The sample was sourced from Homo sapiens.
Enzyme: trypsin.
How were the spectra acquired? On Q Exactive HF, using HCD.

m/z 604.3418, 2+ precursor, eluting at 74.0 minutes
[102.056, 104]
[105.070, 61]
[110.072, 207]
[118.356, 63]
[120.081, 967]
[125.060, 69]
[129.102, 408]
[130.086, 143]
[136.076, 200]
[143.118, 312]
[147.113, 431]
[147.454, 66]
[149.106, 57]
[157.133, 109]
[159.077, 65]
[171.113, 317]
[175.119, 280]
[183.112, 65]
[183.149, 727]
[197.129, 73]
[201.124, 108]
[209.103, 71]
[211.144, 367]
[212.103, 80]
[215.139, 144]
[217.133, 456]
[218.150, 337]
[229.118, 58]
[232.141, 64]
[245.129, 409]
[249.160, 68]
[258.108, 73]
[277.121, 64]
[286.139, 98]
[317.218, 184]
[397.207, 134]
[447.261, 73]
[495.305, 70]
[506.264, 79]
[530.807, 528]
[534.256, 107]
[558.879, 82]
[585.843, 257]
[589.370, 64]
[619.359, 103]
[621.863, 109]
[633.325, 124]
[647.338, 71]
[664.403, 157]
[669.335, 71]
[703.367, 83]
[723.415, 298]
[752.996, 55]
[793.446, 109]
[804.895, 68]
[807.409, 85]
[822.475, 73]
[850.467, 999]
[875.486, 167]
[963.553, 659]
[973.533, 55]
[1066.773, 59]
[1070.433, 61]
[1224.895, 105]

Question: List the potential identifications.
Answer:
#1 FPLGESFLVAK [almost certain]

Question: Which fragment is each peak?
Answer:
ion	m/z
imm. E	102.06
imm. F	120.08
y1-H2O	129.10
y1-NH3	130.09
int. LG-CO	143.12
y1	147.11
int. LG	171.11
int. PL-CO	183.15
y2-NH3	201.12
int. PL	211.14
a2	217.13
y2	218.15
b2	245.13
y3	317.22
int. PLGE	397.21
int. SFLV	447.26
y10²⁺	530.81
y6	664.40
y7	793.45
y8	850.47
y9	963.55

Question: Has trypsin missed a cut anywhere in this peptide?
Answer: No site was missed.